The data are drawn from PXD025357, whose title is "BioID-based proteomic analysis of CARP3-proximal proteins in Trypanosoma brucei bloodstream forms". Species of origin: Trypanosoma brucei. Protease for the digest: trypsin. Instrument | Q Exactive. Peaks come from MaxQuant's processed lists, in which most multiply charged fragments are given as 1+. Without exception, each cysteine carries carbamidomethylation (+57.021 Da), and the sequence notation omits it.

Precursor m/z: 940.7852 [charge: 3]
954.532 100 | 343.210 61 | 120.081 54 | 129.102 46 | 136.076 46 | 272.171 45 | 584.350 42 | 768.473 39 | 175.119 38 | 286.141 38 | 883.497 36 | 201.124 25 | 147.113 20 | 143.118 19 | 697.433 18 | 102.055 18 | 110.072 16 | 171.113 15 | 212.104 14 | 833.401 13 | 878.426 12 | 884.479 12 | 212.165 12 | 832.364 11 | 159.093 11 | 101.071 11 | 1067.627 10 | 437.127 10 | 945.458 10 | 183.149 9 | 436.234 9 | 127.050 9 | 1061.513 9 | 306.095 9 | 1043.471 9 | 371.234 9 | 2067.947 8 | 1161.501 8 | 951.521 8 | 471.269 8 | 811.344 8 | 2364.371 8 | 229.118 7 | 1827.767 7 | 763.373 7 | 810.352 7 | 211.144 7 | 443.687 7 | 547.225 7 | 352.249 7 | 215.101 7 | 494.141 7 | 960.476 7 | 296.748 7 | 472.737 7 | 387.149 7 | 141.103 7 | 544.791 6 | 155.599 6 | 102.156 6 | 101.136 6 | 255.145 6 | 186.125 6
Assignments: 954.53 y9, 343.21 y3, 272.17 y2, 584.35 y5, 768.47 y7, 175.12 y1, 286.14 b3, 883.50 y8, 201.12 internal DL-CO, 143.12 a2, 697.43 y6, 102.06 imm(E), 171.11 b2, 832.36 b8, 101.07 imm(Q), 1067.63 y10, 945.46 b9, 471.27 y4, 229.12 internal DL, 215.10 internal VD, 494.14 internal GCEM(ox), 255.15 y2-NH3
Putative IDs:
#1 AVDLGMNMITDVGCEM(ox)IADALLQAPR | probable
PTMs: oxidation on M16; Calculated monoisotopic mass: 2819.3326 Da; Mass error: +0.4 ppm; Matched intensity: 54%; Bond coverage: 14 of 25; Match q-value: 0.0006; Observed mass: 2819.334 Da